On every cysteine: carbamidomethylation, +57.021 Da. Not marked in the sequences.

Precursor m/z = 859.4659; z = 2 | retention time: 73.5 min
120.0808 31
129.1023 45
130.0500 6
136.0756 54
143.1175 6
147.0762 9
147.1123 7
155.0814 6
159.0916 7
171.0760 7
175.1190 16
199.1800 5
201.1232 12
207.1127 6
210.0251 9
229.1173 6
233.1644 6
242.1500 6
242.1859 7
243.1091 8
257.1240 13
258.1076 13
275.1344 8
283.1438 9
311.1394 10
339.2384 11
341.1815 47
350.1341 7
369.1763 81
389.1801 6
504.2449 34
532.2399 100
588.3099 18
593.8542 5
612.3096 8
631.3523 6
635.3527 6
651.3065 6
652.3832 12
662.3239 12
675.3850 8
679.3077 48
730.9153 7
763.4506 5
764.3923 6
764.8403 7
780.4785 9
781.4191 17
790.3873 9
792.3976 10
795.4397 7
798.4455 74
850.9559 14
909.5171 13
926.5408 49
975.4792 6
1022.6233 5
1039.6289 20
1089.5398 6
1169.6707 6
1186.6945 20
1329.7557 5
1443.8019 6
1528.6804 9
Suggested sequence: [Gln->pyro-Glu]-QSGLYFIKPLKANQQ 99%
Elemental formula: C80H124N20O22
Calculated mass: 1716.9199 Da
Mass error: -1.5 ppm
Matched intensity: 75%
Backbone bonds with an ion: 9 of 14
Protein's organism: Homo sapiens
Residues the ladder does not order: Q1-L4, P9-L10, K11-A12
Annotation:
imm. F	120.0808
y1-NH3	130.0500
imm. Y	136.0756
y1	147.0762
a2	171.0760
internal-IK	242.1859
internal-NQ	243.1091
y2-H2O	257.1240
y2-NH3	258.1076
y2	275.1344
internal-YF-CO	283.1438
internal-YF	311.1394
internal-IKP	339.2384
a4	341.1815
b4	369.1763
y3	389.1801
a5	504.2449
b5	532.2399
y5	588.3099
y10 2+	593.8542
y11 2+	675.3850
b6	679.3077
a7	764.3923
y7-NH3	781.4191
b7	792.3976
y14-NH3 2+	795.4397
y7	798.4455
p-NH3 2+	850.9559
y8-NH3	909.5171
y8	926.5408
y9	1039.6289
y10-NH3	1169.6707
y10	1186.6945
b12	1329.7557
b13	1443.8019

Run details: The sample under study is from Homo sapiens. Recorded for this sample: material: lung tissue; clinical group: adjacent non-malignant lung tissue; method: nanoLC-MS/MS, Q Exactive Plus, data-dependent, label-free. These are HCD spectra.